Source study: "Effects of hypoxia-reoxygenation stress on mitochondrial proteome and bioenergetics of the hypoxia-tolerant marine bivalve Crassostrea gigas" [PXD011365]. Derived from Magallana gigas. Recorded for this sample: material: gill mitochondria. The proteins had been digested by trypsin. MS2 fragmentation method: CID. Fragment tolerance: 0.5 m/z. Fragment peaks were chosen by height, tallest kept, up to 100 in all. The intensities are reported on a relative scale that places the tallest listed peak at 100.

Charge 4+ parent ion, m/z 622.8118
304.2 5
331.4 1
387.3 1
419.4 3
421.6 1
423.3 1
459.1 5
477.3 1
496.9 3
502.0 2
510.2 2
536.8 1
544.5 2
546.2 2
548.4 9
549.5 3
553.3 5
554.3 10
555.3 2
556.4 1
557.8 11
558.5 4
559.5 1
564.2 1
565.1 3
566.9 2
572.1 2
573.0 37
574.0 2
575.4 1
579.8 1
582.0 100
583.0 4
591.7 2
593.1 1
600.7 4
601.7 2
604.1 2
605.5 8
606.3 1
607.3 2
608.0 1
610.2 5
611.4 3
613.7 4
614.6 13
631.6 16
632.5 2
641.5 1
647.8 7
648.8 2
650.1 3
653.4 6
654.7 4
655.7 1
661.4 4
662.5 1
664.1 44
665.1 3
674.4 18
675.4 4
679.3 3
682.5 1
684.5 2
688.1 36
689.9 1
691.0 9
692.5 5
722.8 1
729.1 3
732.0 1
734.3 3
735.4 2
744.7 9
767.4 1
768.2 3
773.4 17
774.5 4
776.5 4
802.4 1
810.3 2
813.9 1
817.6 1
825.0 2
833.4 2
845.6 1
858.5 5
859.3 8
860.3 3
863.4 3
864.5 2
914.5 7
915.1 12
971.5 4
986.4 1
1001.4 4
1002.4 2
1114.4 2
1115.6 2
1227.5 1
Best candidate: VKDTDDVPMILVGNKSDLEDER
P(correct): 99%
Modifications: none
Formula: C104H174N28O40S
Calculated monoisotopic mass: 2487.2163 Da
Mass error: +0.7 ppm
Explained intensity: 66%
Order not shown by the fragments: V1-D6, P8-M9, N14-K15, E21-R22
Fragment ions: 304.2 y_2 | 419.4 y_3 | 548.4 y_4 | 661.4 y_5 | 776.5 y_6 | 863.4 y_7 | 582.0 y_10^2 | 631.6 y_11^2 | 688.1 y_12^2 | 744.7 y_13^2 | 858.5 y_15^2 | 573.0 y_15^3 | 674.4 b_6 | 773.4 b_7 | 1001.4 b_9 | 557.8 b_10^2 | 614.6 b_11^2 | 664.1 b_12^2 | 692.5 b_13^2 | 691.0 b_19^3 | 605.5 b_11-H2O^2 | 549.5 y_4 isotope | 662.5 y_5 isotope | 675.4 b_6 isotope | 774.5 b_7 isotope | 864.5 y_7 isotope | 1002.4 b_9 isotope